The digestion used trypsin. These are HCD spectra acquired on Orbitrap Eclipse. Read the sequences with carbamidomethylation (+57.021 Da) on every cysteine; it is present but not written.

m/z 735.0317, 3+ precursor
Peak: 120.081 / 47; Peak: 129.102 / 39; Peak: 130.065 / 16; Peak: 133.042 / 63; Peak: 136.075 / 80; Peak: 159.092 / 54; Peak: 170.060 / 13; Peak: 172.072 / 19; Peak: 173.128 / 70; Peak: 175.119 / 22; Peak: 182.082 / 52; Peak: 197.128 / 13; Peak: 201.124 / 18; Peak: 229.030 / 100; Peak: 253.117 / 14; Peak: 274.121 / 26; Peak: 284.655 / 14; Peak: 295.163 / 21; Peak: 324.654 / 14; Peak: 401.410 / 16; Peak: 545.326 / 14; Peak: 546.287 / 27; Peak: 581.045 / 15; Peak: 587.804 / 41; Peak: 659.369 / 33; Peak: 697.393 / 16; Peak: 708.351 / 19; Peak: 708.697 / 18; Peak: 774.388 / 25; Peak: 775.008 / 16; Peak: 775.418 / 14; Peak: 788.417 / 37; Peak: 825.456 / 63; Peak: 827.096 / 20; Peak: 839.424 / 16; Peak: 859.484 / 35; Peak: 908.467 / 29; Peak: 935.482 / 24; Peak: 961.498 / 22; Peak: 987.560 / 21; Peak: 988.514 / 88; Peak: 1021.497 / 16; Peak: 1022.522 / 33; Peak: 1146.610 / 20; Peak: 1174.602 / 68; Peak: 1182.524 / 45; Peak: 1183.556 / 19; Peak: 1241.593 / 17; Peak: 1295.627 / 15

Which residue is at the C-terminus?
Arginine (R).

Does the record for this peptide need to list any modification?
No, none.

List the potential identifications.
SIQSLHNQICSFEIEIER
Confidence: very strong, 99%

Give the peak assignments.
120.081 (imm(F)), 133.042 (imm(C(cam))), 173.128 (a2), 175.119 (y1), 201.124 (b2), 546.287 (y4), 659.369 (y5), 708.351 (b12^2+), 788.417 (y6), 908.467 (b8), 935.482 (y7), 1022.522 (y8), 1182.524 (y9), 1295.627 (y10)

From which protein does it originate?
TNF receptor-associated factor 3 (TRAF3, Q13114), residues 287 to 304.

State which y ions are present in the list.
y1, y4, y5, y6, y7, y8, y9 and y10.